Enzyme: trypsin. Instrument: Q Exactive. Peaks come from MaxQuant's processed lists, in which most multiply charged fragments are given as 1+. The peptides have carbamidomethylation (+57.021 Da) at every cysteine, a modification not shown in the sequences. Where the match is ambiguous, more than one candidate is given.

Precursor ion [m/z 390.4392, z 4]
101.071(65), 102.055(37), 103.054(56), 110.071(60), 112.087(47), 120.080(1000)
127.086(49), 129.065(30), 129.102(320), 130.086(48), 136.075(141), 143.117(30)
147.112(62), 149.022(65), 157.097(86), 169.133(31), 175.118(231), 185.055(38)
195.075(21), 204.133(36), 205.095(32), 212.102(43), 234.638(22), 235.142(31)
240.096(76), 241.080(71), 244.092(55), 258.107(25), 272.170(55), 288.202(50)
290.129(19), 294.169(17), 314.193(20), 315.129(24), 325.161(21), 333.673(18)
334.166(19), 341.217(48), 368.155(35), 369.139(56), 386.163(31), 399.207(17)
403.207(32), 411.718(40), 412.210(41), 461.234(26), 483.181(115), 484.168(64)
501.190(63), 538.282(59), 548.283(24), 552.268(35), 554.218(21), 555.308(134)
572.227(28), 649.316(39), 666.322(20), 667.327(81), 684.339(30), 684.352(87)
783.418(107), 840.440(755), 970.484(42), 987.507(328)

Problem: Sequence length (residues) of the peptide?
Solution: 13 amino acid residues.

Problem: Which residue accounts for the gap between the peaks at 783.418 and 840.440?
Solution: With a residue mass of 57.021, glycine (G) matches the gap of 57.022.

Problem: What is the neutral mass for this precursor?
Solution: The calculation (m/z − 1.00728) × 4 returns 1557.728 Da.

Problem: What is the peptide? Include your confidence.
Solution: QEQDAFGVESHRR
Reliability: very strong

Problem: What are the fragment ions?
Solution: y1 +R at 175.118 | y4 +SHR at 555.308 | y5 +E at 684.352 | y6 +V at 783.418 | y7 +G at 840.440 | y8 +F at 987.507 | b2 +QE at 258.107 | b3 +Q at 386.163 | b4 +D at 501.190 | b5 +A at 572.227 | y2-NH3 at 314.193 | y4-NH3 at 538.282 | y5-NH3 at 667.327 | y5-H2O 2+ at 333.673 | y5-NH3 2+ at 334.166 | y7-H2O 2+ at 411.718 | y7-NH3 2+ at 412.210 | y8-NH3 at 970.484 | b2-H2O at 240.096 | b2-NH3 at 241.080 | b3-H2O at 368.155 | b3-NH3 at 369.139 | b4-H2O at 483.181 | b4-NH3 at 484.168 | b5-H2O at 554.218 | a1 at 101.071 | internal GV-CO at 129.102 | internal GV at 157.097 | internal FG at 205.095 | internal QD at 244.092 | internal QDA at 315.129 | imm(E) at 102.055 | imm(H) at 110.071 | imm(R-NH3) at 112.087 | imm(F) at 120.080

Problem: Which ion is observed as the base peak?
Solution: For m/z 120.080, the assignment is imm(F): the immonium ion of phenylalanine.